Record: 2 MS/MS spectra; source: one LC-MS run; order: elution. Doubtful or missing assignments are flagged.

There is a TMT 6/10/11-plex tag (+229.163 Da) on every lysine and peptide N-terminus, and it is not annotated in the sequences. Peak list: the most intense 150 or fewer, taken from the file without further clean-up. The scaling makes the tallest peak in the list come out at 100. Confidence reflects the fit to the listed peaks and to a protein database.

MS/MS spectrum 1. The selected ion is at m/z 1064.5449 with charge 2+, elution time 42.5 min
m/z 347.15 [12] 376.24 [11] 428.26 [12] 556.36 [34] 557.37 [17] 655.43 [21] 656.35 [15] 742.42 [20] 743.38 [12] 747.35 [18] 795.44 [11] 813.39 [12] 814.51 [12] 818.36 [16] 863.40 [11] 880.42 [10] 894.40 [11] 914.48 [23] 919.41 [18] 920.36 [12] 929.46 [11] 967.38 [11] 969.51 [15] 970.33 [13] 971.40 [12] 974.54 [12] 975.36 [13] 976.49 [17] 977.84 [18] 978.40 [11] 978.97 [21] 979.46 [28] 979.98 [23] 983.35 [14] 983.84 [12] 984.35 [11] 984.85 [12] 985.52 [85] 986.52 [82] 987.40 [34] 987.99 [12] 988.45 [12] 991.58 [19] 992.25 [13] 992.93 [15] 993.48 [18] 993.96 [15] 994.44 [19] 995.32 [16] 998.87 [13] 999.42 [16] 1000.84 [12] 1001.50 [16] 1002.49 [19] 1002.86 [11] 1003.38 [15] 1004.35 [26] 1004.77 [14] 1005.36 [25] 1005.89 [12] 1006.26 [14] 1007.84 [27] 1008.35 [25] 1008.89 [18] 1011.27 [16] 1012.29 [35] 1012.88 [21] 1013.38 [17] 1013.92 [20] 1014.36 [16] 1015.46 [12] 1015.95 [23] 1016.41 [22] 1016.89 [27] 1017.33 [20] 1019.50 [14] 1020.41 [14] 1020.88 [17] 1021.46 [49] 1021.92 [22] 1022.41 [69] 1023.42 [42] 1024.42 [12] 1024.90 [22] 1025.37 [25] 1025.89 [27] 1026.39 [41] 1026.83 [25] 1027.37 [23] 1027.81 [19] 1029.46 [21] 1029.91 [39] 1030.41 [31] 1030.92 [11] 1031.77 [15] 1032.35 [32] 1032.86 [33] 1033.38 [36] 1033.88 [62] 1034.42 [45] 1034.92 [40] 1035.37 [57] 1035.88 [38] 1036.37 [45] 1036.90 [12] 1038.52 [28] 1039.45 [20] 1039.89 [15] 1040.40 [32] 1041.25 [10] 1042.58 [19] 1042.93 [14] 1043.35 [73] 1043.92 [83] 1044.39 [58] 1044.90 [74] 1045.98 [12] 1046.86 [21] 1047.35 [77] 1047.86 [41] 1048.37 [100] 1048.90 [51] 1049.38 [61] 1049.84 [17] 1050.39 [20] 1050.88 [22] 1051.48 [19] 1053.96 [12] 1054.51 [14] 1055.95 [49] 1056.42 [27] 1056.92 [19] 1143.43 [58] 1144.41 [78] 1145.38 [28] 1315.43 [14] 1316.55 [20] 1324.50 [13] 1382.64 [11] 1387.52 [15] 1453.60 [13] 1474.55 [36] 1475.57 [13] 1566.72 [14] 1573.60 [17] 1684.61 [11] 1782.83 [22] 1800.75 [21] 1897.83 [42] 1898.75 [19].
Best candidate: VVQVSAGDSHTAALTDDGR [90%]
Assigned peaks:
347.15: y3+
428.26: b2+
556.36: b3+
655.43: b4+
742.42: b5+
743.38: b5+ 13C
747.35: y7+
795.44: b6-H2O+
813.39: b6+
818.36: y8+
919.41: y9+
920.36: y9+ 13C
985.52: b8+
1054.51: b9-H2O+
1055.95: prec-H2O++
1056.42: y10+
1143.43: y11+
1315.43: y13+

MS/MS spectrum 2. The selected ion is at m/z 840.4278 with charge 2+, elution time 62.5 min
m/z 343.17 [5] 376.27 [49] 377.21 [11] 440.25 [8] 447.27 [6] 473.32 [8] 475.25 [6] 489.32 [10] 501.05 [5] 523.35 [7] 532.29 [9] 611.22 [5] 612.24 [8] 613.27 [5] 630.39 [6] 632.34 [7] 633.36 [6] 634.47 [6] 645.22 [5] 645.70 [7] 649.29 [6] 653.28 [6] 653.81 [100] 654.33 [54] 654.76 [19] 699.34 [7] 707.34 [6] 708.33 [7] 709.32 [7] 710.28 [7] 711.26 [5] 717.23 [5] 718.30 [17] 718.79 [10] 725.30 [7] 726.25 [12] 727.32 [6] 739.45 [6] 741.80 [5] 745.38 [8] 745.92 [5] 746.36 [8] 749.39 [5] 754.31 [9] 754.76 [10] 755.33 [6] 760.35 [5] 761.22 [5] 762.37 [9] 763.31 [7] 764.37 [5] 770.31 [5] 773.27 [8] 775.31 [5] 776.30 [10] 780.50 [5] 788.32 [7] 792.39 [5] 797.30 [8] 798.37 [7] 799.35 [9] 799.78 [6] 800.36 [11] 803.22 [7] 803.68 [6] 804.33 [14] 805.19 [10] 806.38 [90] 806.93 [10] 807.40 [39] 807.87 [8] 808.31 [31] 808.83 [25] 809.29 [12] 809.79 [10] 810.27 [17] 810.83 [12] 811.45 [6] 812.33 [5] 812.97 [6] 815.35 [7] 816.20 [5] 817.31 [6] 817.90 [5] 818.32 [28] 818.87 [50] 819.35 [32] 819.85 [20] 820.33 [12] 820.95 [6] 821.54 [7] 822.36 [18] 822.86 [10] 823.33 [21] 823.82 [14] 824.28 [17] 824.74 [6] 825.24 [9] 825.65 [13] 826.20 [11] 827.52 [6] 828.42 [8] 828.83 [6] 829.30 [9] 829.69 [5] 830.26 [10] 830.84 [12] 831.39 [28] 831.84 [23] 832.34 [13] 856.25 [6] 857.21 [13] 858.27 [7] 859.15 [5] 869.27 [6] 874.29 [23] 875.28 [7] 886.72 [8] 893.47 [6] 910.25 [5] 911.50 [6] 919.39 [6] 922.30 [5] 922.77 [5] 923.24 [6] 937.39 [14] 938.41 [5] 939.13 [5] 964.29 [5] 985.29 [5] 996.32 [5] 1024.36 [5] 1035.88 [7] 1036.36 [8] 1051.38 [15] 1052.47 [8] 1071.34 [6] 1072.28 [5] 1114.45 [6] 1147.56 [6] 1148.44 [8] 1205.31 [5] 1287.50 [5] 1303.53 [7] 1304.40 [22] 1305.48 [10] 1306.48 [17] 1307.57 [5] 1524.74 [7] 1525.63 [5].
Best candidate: unknown

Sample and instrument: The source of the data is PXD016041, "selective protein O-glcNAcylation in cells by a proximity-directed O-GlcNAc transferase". The sample was sourced from Homo sapiens. Enzymatic digestion was performed using trypsin. Acquisition: CID on LTQ Orbitrap. Fragment masses are of low resolution, good to about 0.5 m/z.